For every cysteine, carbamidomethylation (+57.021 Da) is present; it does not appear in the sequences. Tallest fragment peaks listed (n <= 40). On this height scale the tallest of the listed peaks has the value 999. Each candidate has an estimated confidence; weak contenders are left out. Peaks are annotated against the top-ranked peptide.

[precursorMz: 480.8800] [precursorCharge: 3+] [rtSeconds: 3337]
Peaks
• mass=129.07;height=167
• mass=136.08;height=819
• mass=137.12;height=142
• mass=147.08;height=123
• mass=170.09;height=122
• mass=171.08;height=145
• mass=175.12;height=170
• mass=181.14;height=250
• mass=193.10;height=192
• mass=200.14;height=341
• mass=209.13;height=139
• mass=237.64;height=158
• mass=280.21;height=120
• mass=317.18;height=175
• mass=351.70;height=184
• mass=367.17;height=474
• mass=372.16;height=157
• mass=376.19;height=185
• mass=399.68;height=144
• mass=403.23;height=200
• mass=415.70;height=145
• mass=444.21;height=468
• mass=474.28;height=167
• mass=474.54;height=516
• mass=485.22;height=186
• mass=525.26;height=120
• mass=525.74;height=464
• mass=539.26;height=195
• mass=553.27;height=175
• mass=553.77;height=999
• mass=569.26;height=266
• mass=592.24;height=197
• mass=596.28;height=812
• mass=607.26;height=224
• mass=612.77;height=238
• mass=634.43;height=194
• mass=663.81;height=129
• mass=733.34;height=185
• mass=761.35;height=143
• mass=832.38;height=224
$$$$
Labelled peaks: 175.12 y1 +R; 376.19 y4 +GSG; 539.26 y5 +Y; 596.28 y6 +G; 733.34 y7 +H; 367.17 y7++; 415.70 y8++ +P; 444.21 y9++ +G; 525.74 y10++ +Y; 569.26 y11++ +S; 612.77 y12++ +S; 592.24 b6-H2O; 474.54 p-H2O+++; 136.08 imm(Y)
ID: QSSSYGPHGYGSGR at M+1 0.65; Q(+0.98)SSSYGPHGYGSGR 0.25
The extra dalton could be deamidation or an isotope peak.
Protein match: Hornerin (HRNR, Q86YZ3); Precursor neutral mass: 1439.618 Da (M+1 peak)

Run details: Origin (species): Homo sapiens. For digestion, trypsin was used. Tandem mass spectra were obtained by HCD.